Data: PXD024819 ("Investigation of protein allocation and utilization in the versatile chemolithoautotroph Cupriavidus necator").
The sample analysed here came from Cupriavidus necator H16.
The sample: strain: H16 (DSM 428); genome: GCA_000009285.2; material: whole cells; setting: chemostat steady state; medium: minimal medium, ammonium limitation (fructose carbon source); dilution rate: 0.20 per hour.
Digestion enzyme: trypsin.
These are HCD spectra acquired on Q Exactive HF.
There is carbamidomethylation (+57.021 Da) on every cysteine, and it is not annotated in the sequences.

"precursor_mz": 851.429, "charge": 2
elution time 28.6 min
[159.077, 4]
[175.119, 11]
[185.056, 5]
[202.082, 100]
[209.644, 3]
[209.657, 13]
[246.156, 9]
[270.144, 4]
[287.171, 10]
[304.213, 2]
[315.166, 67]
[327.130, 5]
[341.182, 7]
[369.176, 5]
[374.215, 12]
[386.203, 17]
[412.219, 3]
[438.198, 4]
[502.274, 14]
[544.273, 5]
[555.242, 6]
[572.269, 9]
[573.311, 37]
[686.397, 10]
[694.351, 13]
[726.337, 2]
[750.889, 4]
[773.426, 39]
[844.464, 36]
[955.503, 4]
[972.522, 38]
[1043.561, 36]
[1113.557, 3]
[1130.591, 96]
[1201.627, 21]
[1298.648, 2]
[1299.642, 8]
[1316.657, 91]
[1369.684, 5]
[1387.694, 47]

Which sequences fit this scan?
SNIAN(+0.98)ASAQASIAQQAR
Confidence: firm, 99%
Runners-up: none

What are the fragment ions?
159.077 → internal-AS
175.119 → y1
185.056 → b2-NH3
202.082 → b2
246.156 → y2
287.171 → a3
315.166 → b3
369.176 → b4-NH3
374.215 → y3
386.203 → b4
502.274 → y4
544.273 → a6
555.242 → b6-NH3
572.269 → b6
573.311 → y5
686.397 → y6
694.351 → y14^2
750.889 → y15^2
773.426 → y7
844.464 → y8
955.503 → y9-NH3
972.522 → y9
1043.561 → y10
1113.557 → y11-NH3
1130.591 → y11
1201.627 → y12
1298.648 → y13-H2O
1316.657 → y13
1369.684 → y14-H2O
1387.694 → y14

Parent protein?
MoxR family ATPase (H16_A1118, Q0KCL2), residues 2 to 18.

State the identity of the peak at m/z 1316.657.
That peak, m/z 1316.657, is y13: the last 13 residues (NASAQASIAQQAR), charge 1+.

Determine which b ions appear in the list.
b2, b3, b4 and b6.

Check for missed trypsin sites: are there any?
No missed sites.